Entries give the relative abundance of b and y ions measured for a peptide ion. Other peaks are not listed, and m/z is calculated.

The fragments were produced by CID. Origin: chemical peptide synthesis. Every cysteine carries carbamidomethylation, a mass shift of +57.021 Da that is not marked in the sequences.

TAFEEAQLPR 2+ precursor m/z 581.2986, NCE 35
<peaks>
	495.256 <100> <y8++>
	272.172 <44> <y2+>
	385.256 <34> <y3+>
	713.394 <32> <y6+>
	890.425 <30> <b8+>
	842.437 <26> <y7+>
	989.505 <20> <y8+>
	513.314 <19> <y4+>
	777.341 <13> <b7+>
	449.203 <9> <b4+>
	320.160 <8> <b3+>
	649.283 <8> <b6+>
	173.092 <2> <b2+>
	175.119 <2> <y1+>
	421.722 <2> <y7++>
	530.775 <2> <y9++>
	584.352 <1> <y5+>
	987.478 <1> <b9+>
</peaks>

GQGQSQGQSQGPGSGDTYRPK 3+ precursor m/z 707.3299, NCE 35
<peaks>
	967.951 <100> <y19++>
	875.411 <56> <y17++>
	767.866 <36> <y15++>
	567.781 <18> <y11++>
	675.326 <16> <y13++>
	831.895 <16> <y16++>
	539.270 <8> <y10++>
	938.912 <8> <b19++>
	739.355 <4> <y14++>
	631.810 <3> <y12++>
	664.378 <3> <y5+>
	332.692 <2> <y5++>
	371.167 <2> <b4+>
	418.717 <2> <y7++>
	586.258 <2> <b6+>
	836.426 <2> <y7+>
	858.370 <2> <b9+>
	986.429 <2> <b10+>
	244.166 <1> <y2+>
	563.330 <1> <y4+>
	771.338 <1> <b8+>
	987.438 <1> <b20++>
</peaks>

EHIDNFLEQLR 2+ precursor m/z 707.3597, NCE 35
<peaks>
	1034.526 <100> <y8+>
	1147.611 <81> <y9+>
	658.388 <48> <y5+>
	545.304 <47> <y4+>
	919.500 <43> <y7+>
	805.457 <34> <y6+>
	642.838 <28> <y10++>
	416.262 <26> <y3+>
	380.193 <20> <b3+>
	267.109 <19> <b2+>
	869.415 <13> <b7+>
	756.331 <10> <b6+>
	288.203 <9> <y2+>
	998.458 <9> <b8+>
	1239.600 <9> <b10+>
	495.220 <7> <b4+>
	609.263 <5> <b5+>
	1126.516 <4> <b9+>
	563.762 <3> <b9++>
	574.309 <3> <y9++>
</peaks>

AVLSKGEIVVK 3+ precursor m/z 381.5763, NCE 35
<peaks>
	486.808 <100> <y9++>
	171.113 <12> <b2+>
	430.266 <6> <y8++>
	284.197 <1> <b3+>
	536.342 <1> <y10++>
</peaks>